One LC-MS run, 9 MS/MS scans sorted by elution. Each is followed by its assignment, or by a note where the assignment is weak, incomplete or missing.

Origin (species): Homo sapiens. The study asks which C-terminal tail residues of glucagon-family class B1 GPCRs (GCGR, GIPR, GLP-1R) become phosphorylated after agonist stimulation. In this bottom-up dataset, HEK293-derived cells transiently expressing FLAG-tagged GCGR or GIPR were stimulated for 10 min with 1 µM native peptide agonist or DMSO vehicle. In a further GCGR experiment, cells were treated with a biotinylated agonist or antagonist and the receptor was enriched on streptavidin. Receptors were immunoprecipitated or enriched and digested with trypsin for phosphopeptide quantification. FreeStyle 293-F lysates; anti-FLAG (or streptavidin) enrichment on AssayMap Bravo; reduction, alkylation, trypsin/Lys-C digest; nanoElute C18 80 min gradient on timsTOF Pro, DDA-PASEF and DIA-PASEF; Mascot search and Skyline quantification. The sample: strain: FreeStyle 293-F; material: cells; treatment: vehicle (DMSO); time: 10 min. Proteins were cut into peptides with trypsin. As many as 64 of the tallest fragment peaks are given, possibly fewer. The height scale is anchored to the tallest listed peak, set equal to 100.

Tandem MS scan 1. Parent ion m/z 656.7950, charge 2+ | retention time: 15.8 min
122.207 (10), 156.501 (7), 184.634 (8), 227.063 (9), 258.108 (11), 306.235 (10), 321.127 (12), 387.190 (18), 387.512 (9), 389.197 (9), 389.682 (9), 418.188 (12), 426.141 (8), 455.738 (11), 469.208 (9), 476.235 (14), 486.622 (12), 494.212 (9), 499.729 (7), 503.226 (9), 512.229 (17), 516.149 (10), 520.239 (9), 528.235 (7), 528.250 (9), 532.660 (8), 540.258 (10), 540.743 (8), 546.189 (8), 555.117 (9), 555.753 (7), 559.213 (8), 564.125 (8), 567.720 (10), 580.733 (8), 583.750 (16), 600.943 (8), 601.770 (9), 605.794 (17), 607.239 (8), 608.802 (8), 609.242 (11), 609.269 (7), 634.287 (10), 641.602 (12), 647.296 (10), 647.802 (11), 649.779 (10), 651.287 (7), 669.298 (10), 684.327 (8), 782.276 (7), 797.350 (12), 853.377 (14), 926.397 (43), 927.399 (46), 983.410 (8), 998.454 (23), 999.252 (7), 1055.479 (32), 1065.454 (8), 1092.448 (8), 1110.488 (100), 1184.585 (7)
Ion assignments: 258.108 [b2], 387.190 [y4], 469.208 [b5], 499.729 [y10++], 503.226 [b10-H2O++], 512.229 [b10++], 528.235 [y11++], 555.753 [b11++], 583.750 [y12-H2O++], 797.350 [b8], 926.397 [b9], 927.399 [b9 isotope], 998.454 [y10], 1055.479 [y11], 1110.488 [b11]
Peptide: [Carbamidomethyl]-AEGPGRGDEPSPS (likely); or AE[Carbamidomethyl]GPGRGDEPSPS (unlikely)
The doubt is over which residue is modified.

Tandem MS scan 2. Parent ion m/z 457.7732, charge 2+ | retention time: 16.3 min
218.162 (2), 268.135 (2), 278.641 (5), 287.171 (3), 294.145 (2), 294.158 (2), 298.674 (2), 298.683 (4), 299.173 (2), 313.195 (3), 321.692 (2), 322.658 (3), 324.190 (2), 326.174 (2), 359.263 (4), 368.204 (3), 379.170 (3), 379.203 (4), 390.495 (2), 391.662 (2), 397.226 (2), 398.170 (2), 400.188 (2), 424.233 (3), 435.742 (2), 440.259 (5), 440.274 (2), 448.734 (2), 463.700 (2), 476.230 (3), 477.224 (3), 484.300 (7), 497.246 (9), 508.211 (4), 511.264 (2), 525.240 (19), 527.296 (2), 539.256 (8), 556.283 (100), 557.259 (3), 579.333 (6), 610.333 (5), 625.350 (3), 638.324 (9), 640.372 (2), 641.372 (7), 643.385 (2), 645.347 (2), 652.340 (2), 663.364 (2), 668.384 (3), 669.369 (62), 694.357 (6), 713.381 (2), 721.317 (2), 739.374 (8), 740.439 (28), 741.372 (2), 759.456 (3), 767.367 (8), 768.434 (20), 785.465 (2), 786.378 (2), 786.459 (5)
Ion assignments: nothing assigned
Peptide: unidentified

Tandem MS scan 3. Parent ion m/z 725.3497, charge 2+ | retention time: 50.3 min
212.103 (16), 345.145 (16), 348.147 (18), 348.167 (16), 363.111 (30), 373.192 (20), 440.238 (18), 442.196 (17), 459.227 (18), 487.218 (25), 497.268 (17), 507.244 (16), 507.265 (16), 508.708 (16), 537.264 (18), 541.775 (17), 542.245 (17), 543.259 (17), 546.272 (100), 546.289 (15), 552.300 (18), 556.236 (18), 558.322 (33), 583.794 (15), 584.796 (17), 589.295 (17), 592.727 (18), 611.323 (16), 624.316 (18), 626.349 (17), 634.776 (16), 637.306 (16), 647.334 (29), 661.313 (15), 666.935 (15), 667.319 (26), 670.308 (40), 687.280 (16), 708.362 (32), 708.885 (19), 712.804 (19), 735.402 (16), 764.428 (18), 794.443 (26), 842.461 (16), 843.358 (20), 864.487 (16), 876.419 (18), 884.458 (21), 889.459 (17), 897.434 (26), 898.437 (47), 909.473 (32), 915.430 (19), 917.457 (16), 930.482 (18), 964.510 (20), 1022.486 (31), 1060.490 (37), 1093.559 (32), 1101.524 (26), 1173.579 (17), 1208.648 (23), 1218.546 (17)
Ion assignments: 507.244 [y5], 667.319 [b5], 670.308 [y6], 897.434 [y8], 1060.490 [y9], 1173.579 [y10]
Peptide: EFLYNLYSSEGK (probable)

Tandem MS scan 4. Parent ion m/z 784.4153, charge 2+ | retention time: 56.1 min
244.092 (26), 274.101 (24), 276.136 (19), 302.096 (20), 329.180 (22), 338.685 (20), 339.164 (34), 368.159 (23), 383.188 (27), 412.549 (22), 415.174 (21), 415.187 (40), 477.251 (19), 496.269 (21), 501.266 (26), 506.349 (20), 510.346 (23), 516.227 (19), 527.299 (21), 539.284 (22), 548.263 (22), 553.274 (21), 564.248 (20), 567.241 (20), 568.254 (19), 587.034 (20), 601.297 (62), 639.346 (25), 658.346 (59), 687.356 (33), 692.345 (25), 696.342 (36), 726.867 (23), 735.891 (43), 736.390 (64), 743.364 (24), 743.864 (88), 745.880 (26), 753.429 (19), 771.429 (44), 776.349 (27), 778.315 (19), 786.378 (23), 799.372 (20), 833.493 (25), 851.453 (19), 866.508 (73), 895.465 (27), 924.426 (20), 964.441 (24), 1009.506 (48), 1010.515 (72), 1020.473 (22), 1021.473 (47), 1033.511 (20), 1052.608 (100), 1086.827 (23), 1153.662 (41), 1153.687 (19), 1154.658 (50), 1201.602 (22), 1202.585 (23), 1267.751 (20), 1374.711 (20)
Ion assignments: 274.101 [a2], 302.096 [b2], 415.187 [b3], 510.346 [y4], 516.227 [b4], 736.390 [y6-NH3], 753.429 [y6], 866.508 [y7], 1052.608 [y9], 1153.662 [y10], 1154.658 [y10 isotope]
Peptide: [Carbamidomethyl]-DEITSVLQDHLIK (possible); or DE[Carbamidomethyl]ITSVLQDHLIK (unlikely); or D[Carbamidomethyl]EITSVLQDHLIK (unlikely)
The doubt is over which residue is modified.

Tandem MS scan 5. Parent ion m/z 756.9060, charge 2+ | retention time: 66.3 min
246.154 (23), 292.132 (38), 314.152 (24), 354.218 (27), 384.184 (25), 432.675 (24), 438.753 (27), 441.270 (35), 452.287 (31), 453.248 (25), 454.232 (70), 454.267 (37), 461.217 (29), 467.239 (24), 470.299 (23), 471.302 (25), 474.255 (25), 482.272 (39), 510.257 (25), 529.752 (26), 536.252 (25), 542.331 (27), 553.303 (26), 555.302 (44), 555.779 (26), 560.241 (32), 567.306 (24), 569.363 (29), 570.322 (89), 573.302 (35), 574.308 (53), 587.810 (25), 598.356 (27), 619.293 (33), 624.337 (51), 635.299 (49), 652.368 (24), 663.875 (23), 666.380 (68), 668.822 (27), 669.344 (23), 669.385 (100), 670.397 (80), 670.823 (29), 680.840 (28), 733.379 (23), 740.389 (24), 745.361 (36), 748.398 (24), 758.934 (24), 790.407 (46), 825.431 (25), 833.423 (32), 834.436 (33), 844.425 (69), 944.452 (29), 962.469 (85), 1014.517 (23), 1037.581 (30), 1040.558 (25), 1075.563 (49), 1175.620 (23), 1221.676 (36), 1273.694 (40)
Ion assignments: 292.132 [y2], 553.303 [b6-NH3], 570.322 [b6], 573.302 [y5], 652.368 [b7-NH3], 669.385 [b7], 745.361 [y7], 748.398 [precursor-NH3++], 844.425 [y8], 1014.517 [y10], 1037.581 [b11], 1221.676 [b13]
Peptide: AQSLVAVVGDPIALC[Carbamidomethyl] (confident)

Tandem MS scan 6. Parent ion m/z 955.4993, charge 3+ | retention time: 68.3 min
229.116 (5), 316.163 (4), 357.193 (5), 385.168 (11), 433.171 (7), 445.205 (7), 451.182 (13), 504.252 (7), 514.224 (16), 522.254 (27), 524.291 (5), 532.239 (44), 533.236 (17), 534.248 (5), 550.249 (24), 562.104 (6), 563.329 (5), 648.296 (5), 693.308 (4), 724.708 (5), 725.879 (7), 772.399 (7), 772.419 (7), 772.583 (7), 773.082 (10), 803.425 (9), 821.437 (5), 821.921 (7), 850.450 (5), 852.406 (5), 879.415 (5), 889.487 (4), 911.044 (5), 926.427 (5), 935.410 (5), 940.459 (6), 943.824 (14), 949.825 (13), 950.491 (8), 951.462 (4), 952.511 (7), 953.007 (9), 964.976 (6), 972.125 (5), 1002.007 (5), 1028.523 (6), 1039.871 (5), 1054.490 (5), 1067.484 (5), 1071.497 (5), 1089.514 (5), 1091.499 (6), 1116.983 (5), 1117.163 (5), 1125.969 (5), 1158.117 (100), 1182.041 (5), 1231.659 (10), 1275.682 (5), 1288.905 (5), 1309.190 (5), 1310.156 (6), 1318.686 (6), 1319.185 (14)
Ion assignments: 229.116 [b2], 385.168 [b4-H2O], 451.182 [int ESSF], 522.254 [a5], 532.239 [b5-H2O], 550.249 [b5], 563.329 [y4], 803.425 [y13++], 850.450 [y23+++], 949.825 [precursor-NH3+++], 952.511 [y17++], 953.007 [y17++ isotope], 964.976 [b19++], 1071.497 [b11-H2O], 1089.514 [b11], 1158.117 [y21++], 1231.659 [y22++], 1310.156 [y24-NH3++], 1318.686 [y24++], 1319.185 [y24++ isotope]
Peptide: VESSFPSNLGAGLRPPGFDPYLQFLR (probable)

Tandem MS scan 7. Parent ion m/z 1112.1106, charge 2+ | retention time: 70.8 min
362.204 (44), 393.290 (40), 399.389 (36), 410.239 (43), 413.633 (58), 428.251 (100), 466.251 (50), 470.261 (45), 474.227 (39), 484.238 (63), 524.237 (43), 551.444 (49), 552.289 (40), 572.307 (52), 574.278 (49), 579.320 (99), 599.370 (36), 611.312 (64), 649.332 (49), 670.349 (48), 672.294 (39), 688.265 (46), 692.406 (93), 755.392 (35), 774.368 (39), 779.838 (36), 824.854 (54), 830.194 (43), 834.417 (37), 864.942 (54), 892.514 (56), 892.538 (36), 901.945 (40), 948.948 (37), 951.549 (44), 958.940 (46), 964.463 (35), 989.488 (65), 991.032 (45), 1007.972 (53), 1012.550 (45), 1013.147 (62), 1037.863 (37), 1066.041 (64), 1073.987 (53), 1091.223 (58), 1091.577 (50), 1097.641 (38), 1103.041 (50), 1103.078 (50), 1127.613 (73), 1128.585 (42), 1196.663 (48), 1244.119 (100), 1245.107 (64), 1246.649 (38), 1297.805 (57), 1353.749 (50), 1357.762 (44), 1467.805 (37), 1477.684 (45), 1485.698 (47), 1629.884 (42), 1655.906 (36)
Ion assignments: 410.239 [b5-H2O], 428.251 [b5], 572.307 [b7], 579.320 [y5], 611.312 [b8-H2O], 692.406 [y6], 892.514 [y8], 1127.613 [b14], 1353.749 [y13]
Peptide: TVGVAGSGAGIGTVFGSLIIGYAR (likely)

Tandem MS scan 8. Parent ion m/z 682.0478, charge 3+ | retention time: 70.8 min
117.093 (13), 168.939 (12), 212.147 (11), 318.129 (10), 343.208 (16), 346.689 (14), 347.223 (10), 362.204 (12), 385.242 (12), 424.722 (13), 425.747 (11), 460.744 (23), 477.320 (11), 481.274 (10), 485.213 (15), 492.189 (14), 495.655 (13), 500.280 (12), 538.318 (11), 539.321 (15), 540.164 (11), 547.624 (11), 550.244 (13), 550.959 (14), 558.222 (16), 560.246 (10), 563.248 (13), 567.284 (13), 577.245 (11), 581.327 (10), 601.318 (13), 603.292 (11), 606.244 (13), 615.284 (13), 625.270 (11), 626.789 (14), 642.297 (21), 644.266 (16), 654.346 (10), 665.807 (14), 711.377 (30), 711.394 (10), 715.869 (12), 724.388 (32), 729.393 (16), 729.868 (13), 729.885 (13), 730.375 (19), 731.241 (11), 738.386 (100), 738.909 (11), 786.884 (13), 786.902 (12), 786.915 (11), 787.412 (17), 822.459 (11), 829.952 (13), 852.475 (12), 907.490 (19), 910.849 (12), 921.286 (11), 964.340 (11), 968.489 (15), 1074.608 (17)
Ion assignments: 385.242 [int LLTG], 424.722 [b7++], 477.320 [int IIHL], 481.274 [b8++], 485.213 [b4], 711.377 [b6], 729.393 [b13-H2O++], 729.868 [b13-NH3++], 730.375 [b13-NH3++ isotope], 738.386 [b13++], 786.915 [b14++], 787.412 [b14++ isotope], 907.490 [b16++], 1074.608 [b9]
Peptide: HAFEIIHLLTGENPLQVL (likely)

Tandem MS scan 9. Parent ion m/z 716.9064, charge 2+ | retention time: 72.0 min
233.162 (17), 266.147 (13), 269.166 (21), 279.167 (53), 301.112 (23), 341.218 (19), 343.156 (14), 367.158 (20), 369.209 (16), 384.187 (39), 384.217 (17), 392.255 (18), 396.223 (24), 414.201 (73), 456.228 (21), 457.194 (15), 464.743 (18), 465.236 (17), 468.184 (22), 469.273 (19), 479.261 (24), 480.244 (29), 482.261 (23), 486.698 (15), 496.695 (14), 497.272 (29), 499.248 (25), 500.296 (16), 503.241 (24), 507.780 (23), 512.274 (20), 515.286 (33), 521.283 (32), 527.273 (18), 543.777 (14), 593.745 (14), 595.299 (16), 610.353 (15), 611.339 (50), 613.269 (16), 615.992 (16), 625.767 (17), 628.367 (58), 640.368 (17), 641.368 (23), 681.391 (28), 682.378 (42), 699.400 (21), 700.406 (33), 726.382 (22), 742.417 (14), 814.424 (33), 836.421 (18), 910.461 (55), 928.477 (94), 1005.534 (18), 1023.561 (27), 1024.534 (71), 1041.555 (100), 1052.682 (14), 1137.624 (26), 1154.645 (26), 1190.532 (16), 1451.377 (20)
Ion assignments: 279.167 [y2], 301.112 [int ADN], 341.218 [int NII], 384.187 [b4-H2O], 392.255 [y3], 414.201 [int IADN], 497.272 [b5-H2O], 515.286 [b5], 610.353 [b6-H2O], 611.339 [b6-NH3], 628.367 [b6], 681.391 [b7-H2O], 682.378 [b7-NH3], 699.400 [b7], 814.424 [b8], 910.461 [b9-H2O], 928.477 [b9], 1023.561 [b10-H2O], 1024.534 [b10-NH3], 1041.555 [b10], 1137.624 [b11-NH3], 1154.645 [b11]
Peptide: QATTIIADNIIFL (confident)